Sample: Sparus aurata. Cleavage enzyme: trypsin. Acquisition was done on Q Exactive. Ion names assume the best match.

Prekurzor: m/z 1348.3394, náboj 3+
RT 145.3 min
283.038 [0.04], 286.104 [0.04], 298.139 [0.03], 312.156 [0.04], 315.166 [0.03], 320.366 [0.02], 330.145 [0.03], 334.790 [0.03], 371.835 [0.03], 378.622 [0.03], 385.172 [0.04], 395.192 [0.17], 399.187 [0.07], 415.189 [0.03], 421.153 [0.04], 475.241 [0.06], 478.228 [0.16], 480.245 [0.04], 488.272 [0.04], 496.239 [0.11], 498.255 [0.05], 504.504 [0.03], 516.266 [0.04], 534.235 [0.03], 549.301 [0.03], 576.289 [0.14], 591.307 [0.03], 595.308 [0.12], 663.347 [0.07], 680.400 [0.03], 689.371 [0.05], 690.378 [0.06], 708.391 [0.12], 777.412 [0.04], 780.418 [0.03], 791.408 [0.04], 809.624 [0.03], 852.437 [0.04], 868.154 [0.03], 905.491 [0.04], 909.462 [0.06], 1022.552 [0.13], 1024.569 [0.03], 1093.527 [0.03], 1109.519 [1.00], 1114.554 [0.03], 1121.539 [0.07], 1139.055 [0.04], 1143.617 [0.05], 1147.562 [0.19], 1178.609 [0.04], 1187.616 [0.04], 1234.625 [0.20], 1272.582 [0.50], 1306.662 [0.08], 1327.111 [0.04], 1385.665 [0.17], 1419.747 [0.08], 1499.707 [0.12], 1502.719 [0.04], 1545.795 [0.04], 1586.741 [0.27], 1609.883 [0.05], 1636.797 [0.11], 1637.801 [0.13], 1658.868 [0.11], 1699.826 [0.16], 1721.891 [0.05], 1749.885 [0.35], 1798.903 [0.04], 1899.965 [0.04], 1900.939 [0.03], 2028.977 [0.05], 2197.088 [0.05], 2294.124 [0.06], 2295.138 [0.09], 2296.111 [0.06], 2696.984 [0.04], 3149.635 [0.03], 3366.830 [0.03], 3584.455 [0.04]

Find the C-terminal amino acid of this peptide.
Arginine, symbol R.

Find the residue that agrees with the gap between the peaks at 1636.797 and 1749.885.
Gap 113.088: leucine or isoleucine (L/I), residue mass 113.084.

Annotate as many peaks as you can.
475.241 -> y4, 576.289 -> y5 +T, 689.371 -> y6 +I, 852.437 -> y7 +Y, 1109.519 -> y9 +PC(cam), 1272.582 -> y10 +Y, 1385.665 -> y11 +L, 1499.707 -> y12 +N, 1586.741 -> y13 +S, 1699.826 -> y14 +L, 1798.903 -> y15 +V, 2028.977 -> y17 +ET, 2197.088 -> y19 +PA, 2294.124 -> y20 +P, 1147.562 -> y20(2+), 516.266 -> b5, 1178.609 -> b11, 1306.662 -> b12 +Q, 1419.747 -> b13 +L, 1636.797 -> b15 +GC(cam), 1749.885 -> b16 +I, 1139.055 -> y20-NH3(2+), 312.156 -> b3-H2O, 399.187 -> b4-H2O, 498.255 -> b5-H2O, 595.308 -> b6-H2O, 708.391 -> b7-H2O, 1114.554 -> b21-NH3(2+), 488.272 -> a5, 1721.891 -> a16, 298.139 -> int(PAE), 315.166 -> int(LSN), 395.192 -> int(PPAE), 421.153 -> int(YPC(cam)), 478.228 -> int(SNLY), 496.239 -> int(PPAET), 534.235 -> int(LYPC(cam)), 663.347 -> int(PLTDHV), 1637.801 -> b15 isotope, 2295.138 -> y20 isotope

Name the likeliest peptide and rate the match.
{"LSESVPLTDHVQLGC(cam)IPPAETVLSNLYPC(cam)YITGWGR": "99%"}

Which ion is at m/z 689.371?
The signal at m/z 689.371 is annotated y6: the last 6 residues (ITGWGR), charge 1+.